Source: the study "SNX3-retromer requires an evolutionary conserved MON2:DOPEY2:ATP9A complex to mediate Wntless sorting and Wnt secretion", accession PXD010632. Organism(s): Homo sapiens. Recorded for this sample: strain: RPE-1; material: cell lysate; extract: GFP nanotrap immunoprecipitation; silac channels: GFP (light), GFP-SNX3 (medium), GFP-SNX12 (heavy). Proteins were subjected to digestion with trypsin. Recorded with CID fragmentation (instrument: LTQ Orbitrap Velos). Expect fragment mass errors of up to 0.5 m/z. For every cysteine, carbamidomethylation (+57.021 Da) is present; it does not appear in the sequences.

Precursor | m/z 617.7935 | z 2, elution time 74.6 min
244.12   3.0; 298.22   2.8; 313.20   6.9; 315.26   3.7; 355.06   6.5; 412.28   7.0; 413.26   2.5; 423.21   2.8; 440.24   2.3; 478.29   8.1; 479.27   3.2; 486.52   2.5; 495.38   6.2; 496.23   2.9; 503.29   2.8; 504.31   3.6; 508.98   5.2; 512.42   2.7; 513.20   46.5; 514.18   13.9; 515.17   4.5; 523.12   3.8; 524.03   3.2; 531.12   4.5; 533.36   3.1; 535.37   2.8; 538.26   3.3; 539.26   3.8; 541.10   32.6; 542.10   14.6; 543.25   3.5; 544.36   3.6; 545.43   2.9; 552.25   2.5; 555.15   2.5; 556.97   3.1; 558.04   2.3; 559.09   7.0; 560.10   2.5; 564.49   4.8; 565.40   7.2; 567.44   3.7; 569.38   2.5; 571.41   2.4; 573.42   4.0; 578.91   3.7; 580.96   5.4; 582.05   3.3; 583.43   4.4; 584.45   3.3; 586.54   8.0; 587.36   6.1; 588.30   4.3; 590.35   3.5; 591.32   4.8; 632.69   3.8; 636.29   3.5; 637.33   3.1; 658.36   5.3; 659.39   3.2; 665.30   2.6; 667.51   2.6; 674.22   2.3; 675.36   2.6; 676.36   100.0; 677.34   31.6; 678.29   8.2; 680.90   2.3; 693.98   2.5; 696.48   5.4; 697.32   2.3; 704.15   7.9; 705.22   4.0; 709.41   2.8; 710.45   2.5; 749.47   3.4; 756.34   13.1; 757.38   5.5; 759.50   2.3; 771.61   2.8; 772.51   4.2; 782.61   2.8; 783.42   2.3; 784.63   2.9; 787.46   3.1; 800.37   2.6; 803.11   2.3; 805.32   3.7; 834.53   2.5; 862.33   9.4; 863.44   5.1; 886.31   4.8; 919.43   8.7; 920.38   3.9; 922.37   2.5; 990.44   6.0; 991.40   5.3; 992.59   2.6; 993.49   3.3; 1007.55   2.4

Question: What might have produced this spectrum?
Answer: EDAGWYTVSAK(+8.01) - high, 99%

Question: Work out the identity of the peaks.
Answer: y3 at 313.20, y4 at 412.28, y5 at 513.20, y6 at 676.36, y7 at 862.33, y8 at 919.43, y9 at 990.44, b5 at 559.09, b8 at 922.37, y6-H2O at 658.36, b4-H2O at 355.06, b5-H2O at 541.10, y4 iso1 at 413.26, y5 iso1 at 514.18, b5-H2O iso1 at 542.10, b5 iso1 at 560.10, y6 iso1 at 677.34, y7 iso1 at 863.44, y8 iso1 at 920.38

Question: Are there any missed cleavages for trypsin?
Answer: None.

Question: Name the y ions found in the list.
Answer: y3, y4, y5, y6, y7, y8 and y9.